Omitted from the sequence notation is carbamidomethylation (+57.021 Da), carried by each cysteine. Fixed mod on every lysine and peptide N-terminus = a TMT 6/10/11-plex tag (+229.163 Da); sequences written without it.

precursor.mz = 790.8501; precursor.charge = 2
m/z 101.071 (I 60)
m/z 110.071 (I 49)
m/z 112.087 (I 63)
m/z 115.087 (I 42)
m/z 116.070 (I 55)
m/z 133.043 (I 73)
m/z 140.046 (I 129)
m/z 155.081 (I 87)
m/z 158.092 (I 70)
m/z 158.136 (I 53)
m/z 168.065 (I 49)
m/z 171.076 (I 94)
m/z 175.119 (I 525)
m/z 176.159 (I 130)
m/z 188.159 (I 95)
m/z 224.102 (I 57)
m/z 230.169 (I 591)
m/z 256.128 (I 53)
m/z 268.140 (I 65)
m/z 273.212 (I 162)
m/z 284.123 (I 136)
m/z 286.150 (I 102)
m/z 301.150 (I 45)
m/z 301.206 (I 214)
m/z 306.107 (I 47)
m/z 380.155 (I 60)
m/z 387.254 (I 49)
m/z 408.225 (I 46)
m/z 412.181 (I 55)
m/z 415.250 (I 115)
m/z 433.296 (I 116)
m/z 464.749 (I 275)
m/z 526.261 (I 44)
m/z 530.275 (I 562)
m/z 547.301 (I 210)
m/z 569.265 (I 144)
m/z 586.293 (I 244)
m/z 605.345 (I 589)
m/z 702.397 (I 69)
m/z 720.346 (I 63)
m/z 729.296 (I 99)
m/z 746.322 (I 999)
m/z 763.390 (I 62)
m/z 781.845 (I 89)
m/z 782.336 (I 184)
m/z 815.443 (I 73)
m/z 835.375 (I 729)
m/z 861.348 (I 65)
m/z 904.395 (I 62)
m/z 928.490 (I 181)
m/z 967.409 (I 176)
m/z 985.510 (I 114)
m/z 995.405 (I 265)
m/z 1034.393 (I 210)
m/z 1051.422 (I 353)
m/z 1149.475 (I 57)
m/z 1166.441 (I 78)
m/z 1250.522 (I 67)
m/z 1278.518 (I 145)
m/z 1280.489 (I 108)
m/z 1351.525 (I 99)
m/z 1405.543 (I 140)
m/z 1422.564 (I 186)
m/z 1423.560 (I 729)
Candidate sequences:
1. ANDW[Trp->Kynurenin]DCPGEQR - highly likely
Elemental formula: C61[13C]4H98N19[15N]O24S; Theoretical neutral mass: 1579.6888 Da; Intensity explained: 64%; Precursor neutral mass: 1579.686 Da; Residues whose order the peaks leave open: P7-G8
Fragment annotation: 746.322 is y_6, 835.375 is b_5, 230.169 is intact tag, 530.275 is b_3, 175.119 is y_1, 1051.422 is y_8, 995.405 is b_6, 586.293 is y_5, 301.206 is b_1, 1034.393 is y_8-NH3, 782.336 is prec-NH3^2+, 967.409 is a_6, 273.212 is a_1, 1278.518 is b_9, 569.265 is y_5-NH3, 284.123 is internal PGE, 415.250 is b_2, 1280.489 is y_10, 286.150 is y_2-NH3, 729.296 is y_6-NH3, 781.845 is prec-H2O^2+, 155.081 is internal PG, 1166.441 is y_9, 133.043 is immonium C(cam), 158.092 is y_1-NH3, 1250.522 is a_9, 861.348 is y_7, 112.087 is immonium R-NH3, 720.346 is b_4, 101.071 is immonium Q, 1149.475 is b_8, 412.181 is internal PGEQ, 387.254 is a_2, 306.107 is internal DW[Trp->Kynurenin]

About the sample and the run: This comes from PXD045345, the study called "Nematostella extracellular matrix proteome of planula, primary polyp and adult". Source organism: Nematostella vectensis. Proteolysis: trypsin. Acquisition instrument: Q Exactive.